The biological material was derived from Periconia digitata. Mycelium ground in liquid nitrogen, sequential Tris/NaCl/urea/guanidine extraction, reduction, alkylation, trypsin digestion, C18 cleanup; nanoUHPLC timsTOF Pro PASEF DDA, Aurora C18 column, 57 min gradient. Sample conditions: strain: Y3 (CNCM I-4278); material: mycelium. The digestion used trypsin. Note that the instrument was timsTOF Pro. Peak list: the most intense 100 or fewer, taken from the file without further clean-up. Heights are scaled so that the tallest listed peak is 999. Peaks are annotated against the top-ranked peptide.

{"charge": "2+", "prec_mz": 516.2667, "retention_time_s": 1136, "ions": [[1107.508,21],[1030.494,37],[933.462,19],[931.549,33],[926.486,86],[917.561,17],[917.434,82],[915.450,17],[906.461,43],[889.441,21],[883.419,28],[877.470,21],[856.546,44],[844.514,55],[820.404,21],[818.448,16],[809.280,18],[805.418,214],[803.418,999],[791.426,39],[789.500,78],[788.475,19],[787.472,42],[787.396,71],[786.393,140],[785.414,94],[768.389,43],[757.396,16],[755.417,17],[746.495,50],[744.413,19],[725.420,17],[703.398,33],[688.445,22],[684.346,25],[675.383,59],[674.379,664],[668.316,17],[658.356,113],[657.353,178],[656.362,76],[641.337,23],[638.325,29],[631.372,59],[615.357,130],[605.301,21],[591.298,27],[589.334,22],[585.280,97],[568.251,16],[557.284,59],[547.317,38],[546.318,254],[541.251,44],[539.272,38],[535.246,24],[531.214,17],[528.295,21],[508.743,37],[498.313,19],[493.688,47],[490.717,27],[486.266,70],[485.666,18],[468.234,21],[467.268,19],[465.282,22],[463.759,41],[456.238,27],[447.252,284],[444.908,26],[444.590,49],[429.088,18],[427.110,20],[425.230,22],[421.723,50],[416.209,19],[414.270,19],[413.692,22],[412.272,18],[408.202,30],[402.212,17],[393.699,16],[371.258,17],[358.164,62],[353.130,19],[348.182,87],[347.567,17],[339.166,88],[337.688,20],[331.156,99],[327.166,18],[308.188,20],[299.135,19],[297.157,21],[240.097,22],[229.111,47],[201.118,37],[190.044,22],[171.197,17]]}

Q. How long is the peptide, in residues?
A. Length: 9 residues.

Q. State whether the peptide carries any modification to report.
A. No, nothing to report.

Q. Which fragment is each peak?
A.
348.182	y3
447.252	y4
546.318	y5
674.379	y6
337.688	y6^2
803.418	y7
402.212	y7^2
585.280	b5
684.346	b6
331.156	y3-17
656.362	y6-18
657.353	y6-17
785.414	y7-18
786.393	y7-17
393.699	y7-17^2
568.251	b5-17
201.118	a2
557.284	a5
456.238	int(EQVV)
547.317	y5 M+1
658.356	y6-17 M+1
675.383	y6 M+1
787.396	y7-17 M+1

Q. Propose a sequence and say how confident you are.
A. DLEQVVNSK
Confidence: 99%
Next best: none

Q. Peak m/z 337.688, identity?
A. For m/z 337.688, the assignment is y6^2: the last 6 residues (QVVNSK), charge 2+.

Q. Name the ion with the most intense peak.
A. m/z 803.418 corresponds to y7, i.e. the last 7 residues (EQVVNSK), charge 1+.